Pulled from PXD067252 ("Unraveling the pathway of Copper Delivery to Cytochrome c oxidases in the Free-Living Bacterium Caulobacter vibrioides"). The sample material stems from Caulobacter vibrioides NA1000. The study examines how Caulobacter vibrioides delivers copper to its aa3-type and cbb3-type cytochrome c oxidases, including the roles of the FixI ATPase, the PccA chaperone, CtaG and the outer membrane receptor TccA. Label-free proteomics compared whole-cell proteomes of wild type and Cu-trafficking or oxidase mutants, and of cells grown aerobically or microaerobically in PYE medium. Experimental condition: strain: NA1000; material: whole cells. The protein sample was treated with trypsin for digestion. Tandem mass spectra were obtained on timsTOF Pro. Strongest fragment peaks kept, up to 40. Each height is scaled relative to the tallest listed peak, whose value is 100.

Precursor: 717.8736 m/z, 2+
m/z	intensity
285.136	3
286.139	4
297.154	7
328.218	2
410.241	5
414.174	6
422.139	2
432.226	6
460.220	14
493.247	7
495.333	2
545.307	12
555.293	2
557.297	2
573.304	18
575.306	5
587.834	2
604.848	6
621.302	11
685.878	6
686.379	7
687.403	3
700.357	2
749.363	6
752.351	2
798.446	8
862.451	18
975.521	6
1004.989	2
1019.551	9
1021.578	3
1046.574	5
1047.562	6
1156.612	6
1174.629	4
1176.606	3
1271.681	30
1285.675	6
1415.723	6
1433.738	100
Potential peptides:
#1 YPQAIIQQM(ox)QAK - 0.99
Mods: oxidation on M9; Molecular formula: C63H103N17O19S; Calculated mass: 1433.7337 Da; Precursor error: -0.7 ppm; Share of listed intensity explained: 47%; Bond coverage: 8 of 11; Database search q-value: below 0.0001; Organism: Caulobacter vibrioides; Order not shown by the fragments: M9-K12
Annotated peaks: internal PQAI 410.241, a4 432.226, b4 460.220, y4 493.247, a5 545.307, b5-18 555.293, b5 573.304, y5 621.302, parent-64^2 685.878, b6 686.379, y6 749.363, y7-64 798.446, y7 862.451, y8 975.521, y9 1046.574, y10 1174.629, y11 1271.681